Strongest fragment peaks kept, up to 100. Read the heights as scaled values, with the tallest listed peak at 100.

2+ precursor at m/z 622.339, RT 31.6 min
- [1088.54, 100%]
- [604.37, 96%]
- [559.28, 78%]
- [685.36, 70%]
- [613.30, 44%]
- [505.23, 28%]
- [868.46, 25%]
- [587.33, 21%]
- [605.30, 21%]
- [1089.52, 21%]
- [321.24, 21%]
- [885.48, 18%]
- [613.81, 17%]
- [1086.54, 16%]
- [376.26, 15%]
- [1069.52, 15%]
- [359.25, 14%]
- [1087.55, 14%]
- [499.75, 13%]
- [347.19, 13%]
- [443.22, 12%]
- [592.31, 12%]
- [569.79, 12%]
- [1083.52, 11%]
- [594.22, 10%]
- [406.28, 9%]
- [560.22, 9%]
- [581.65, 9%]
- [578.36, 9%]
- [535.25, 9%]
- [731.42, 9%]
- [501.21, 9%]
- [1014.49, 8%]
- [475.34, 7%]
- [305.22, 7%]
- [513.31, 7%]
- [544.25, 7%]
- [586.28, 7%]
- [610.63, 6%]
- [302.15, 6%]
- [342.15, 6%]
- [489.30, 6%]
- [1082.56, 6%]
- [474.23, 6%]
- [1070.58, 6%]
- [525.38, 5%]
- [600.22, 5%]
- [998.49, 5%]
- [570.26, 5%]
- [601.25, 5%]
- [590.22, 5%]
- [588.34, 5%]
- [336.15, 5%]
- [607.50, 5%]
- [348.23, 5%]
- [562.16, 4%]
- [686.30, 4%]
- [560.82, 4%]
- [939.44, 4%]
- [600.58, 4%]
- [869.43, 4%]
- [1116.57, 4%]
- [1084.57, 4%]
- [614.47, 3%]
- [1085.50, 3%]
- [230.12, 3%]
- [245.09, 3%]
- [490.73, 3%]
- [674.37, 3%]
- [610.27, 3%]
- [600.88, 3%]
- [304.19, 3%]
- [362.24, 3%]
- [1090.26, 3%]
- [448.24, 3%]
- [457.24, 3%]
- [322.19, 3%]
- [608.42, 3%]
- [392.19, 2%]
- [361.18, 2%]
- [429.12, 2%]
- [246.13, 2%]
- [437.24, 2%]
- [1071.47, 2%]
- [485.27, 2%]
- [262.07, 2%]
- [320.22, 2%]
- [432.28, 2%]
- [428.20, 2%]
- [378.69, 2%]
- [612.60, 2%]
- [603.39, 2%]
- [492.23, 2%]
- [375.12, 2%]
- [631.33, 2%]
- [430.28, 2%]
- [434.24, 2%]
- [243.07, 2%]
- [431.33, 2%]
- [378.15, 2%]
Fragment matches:
| m/z | ion |
|---|---|
| 559.28 | y5 |
| 685.36 | b4 |
| 613.30 | precursor-H2O^2 |
| 868.46 | y8 |
| 885.48 | b6 |
| 376.26 | b1 |
| 1069.52 | b8 |
| 359.25 | y3 |
| 499.75 | b7^2 |
| 443.22 | b6^2 |
| 560.22 | y5+i |
| 535.25 | b8^2 |
| 731.42 | y7 |
| 513.31 | b2 |
| 1070.58 | b8+i |
| 998.49 | b7 |
| 570.26 | b3 |
| 686.30 | b4+i |
| 869.43 | y8+i |
| 674.37 | y6 |
| 246.13 | y2 |
| 485.27 | a2 |
Rank 1: [TMTpro]-AHGDAELAR
Certainty: confident
Not ruled out: -
PTMs: a TMTpro tag on the N-terminus
Molecular formula: C46[13C]7H87N15[15N]2O17
Calculated mass: 1242.6641 Da
Source protein: Sugar phosphate isomerase/epimerase (KY5_6936, A0A291QKF3)
Position in protein: 175-183
Measured neutral mass: 1242.663 Da
Order taken from the database: A5-E6

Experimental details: Organism(s): Streptomyces formicae. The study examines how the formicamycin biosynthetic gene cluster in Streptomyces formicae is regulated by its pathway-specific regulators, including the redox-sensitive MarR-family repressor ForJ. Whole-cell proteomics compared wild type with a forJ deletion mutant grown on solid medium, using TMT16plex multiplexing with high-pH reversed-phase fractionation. Biomass from SFM agar (5 days, cellophane) lysed in SDS, chloroform/methanol precipitation, trypsin digestion in SDC, TMT16plex labelling, pooled, high-pH reversed-phase fractionation, LC-MS/MS on Orbitrap Eclipse. Sample details: material: whole-cell biomass; medium: SFM agar; time: 5 days growth. The enzyme used for digestion was trypsin. Instrument and fragmentation method: Orbitrap Eclipse, CID. Expect fragment mass errors of up to 0.5 m/z.